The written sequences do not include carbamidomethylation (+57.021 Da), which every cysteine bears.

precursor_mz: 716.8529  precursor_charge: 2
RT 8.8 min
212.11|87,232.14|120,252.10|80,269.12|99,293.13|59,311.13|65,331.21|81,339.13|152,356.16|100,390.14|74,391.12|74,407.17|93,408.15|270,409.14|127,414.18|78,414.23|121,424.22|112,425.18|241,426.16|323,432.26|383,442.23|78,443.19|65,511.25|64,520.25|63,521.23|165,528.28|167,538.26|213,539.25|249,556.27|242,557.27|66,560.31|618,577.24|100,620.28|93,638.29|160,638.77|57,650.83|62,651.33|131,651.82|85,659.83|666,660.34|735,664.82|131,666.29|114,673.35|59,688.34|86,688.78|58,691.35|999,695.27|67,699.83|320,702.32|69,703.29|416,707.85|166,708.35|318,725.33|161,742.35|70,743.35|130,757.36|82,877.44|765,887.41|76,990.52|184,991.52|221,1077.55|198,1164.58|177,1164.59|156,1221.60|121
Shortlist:
* NPGSSLWMQTVGR, 99%
Monoisotopic mass: 1431.6929 Da | Error: -1.1 ppm | Share of listed intensity explained: 69% | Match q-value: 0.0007 | Protein: Beta-xylanase (Cthe_1838, A3DGI0) | Residues: 371-383 | Organism: Acetivibrio thermocellus | Neutral mass: 1431.691 Da | Order taken from the database: G12-R13
Ions assigned: 232.14: y2, 331.21: y3, 432.26: y4, 560.31: y5, 691.35: y6, 877.44: y7, 990.52: y8, 1077.55: y9, 1164.59: y10, 1221.60: y11, 659.83: y12 2+, 212.11: b2, 269.12: b3, 356.16: b4, 443.19: b5, 556.27: b6, 742.35: b7, 673.35: y6-H2O, 650.83: y12-H2O 2+, 651.33: y12-NH3 2+, 252.10: b3-NH3, 339.13: b4-NH3, 425.18: b5-H2O, 426.16: b5-NH3, 538.26: b6-H2O, 539.25: b6-NH3, 725.33: b7-NH3, 528.28: a6, 707.85: p-H2O 2+, 708.35: p-NH3 2+, 442.23: internal PGSSL, 660.34: y12 2+ isotope, 991.52: y8 isotope

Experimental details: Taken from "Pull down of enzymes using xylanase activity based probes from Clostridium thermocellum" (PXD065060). Species sampled: Acetivibrio thermocellus DSM 2360. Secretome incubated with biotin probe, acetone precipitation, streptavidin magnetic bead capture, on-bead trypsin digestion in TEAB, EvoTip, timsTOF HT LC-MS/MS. Conditions of this sample: strain: DSM 2360; material: secretome; medium: MTC medium with cellobiose. The protein sample was treated with trypsin for digestion. Instrument of acquisition: timsTOF HT.